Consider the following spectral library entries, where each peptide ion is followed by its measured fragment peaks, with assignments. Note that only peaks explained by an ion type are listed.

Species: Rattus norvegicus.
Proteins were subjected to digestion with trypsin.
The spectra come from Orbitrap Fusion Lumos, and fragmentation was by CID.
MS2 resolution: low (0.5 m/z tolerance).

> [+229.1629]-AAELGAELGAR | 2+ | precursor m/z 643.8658
286.23   73 = y_3-NH3
301.17   148 = b_1
303.17   29 = y_3
344.24   38 = a_2
399.26   51 = y_4-NH3
416.24   617 = y_4
417.23   10 = y_4 13C
473.25   62 = a_3
501.26   480 = b_3
586.36   40 = a_4
597.33   22 = b_4-NH3
614.31   214 = b_4
615.37   97 = b_4 13C
634.91   386 = parent-H2O^2+
671.41   154 = b_5
673.33   244 = y_7
714.48   27 = a_6
742.42   231 = b_6
743.30   28 = b_6 13C
786.42   473 = y_8
787.34   51 = y_8 13C
843.50   75 = a_7
853.45   21 = b_7-H2O
871.47   999 = b_7
872.45   50 = b_7 13C
897.46   27 = y_9-H2O
915.46   205 = y_9
984.59   241 = b_8
985.73   12 = b_8 13C
986.52   412 = y_10
987.47   31 = y_10 13C
1041.60   158 = b_9
1084.63   22 = a_10
1112.61   197 = b_10
1113.62   18 = b_10 13C
Probability correct: 0.99

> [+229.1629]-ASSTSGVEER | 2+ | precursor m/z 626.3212
273.18   49 = a_1
287.13   50 = y_2-NH3
301.18   79 = b_1
304.21   466 = y_2
388.23   46 = b_2
475.27   40 = b_3
532.26   22 = y_4
576.26   72 = b_4
577.36   15 = b_4 13C
589.20   37 = y_5
590.14   18 = y_5 13C
617.37   526 = parent-H2O^2+
663.33   59 = b_5
676.27   49 = y_6
720.41   164 = b_6
777.31   66 = y_7
791.45   76 = a_7
819.43   319 = b_7
820.44   11 = b_7 13C
864.38   79 = y_8
920.51   71 = a_8
930.42   29 = b_8-H2O
948.53   999 = b_8
951.40   237 = y_9
952.38   19 = y_9 13C
1077.53   333 = b_9
1078.57   12 = b_9 13C
Probability correct: 0.99

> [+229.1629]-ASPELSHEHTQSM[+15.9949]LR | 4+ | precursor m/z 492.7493
376.30   717 = y_6^2+
467.21   446 = b_3-H2O or b_7-H2O^2+
485.15   706 = b_3
488.23   999 = parent-H2O^4+
522.27   458 = y_4
523.35   149 = y_4 13C
614.27   493 = b_4
615.46   195 = b_4 13C
621.39   796 = y_10^2+
678.16   525 = y_11^2+
727.46   244 = b_5
Probability correct: 0.99

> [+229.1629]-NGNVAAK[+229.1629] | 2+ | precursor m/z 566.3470
316.19   25 = a_1
344.19   117 = b_1
376.33   212 = y_1
377.34   19 = y_1 13C
401.38   94 = b_2
447.28   145 = y_2
498.25   20 = b_3-NH3
515.21   160 = b_3
516.11   42 = b_3 13C
518.31   285 = y_3
557.69   999 = parent-H2O^2+
614.38   177 = b_4
617.42   126 = y_4
685.37   131 = b_5
728.38   47 = a_6
731.38   66 = y_5
756.39   150 = b_6
788.45   163 = y_6
Probability correct: 0.99

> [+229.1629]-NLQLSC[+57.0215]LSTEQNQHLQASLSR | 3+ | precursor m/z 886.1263
344.24   100 = b_1
375.26   96 = y_3
456.45   174 = y_8^2+
462.28   364 = y_4
533.32   483 = y_5
577.41   132 = y_10^2+
585.30   384 = b_3
586.28   96 = b_3 13C
641.42   108 = y_11^2+
643.35   100 = y_6-H2O
644.39   152 = y_6-NH3
661.36   890 = y_6
662.37   178 = y_6 13C
698.44   361 = b_4
699.35   98 = b_4 13C
756.61   213 = y_13^2+
767.49   81 = b_5-H2O
774.48   932 = y_7
775.44   257 = y_7 13C
785.47   295 = b_5
786.45   122 = b_5 13C
800.19   186 = y_14^2+
809.27   558 = b_12^2+
873.47   98 = b_13^2+
911.50   661 = y_8
912.49   245 = y_8 13C
942.22   766 = b_14^2+
945.45   318 = b_6
980.14   148 = y_17^2+
998.74   864 = b_15^2+
1036.75   106 = y_18^2+
1039.56   243 = y_9
1058.63   518 = b_7
1059.58   198 = b_7 13C
1062.82   999 = b_16^2+
1098.33   651 = b_17^2+
1136.62   92 = y_10-NH3
1141.84   164 = b_18^2+
1145.69   333 = b_8
1146.65   131 = b_8 13C
1153.67   509 = y_10
1154.65   210 = y_10 13C
1157.35   122 = y_20^2+
1228.69   105 = b_9-H2O
1241.89   190 = b_20^2+
1246.75   94 = b_9
1264.63   116 = y_11-NH3
1281.74   280 = y_11
1282.76   96 = y_11 13C
1375.79   315 = b_10
1376.76   136 = b_10 13C
1410.76   140 = y_12
1503.82   121 = b_11
1504.78   85 = b_11 13C
1617.84   92 = b_12
1745.99   85 = b_13
Probability correct: 0.99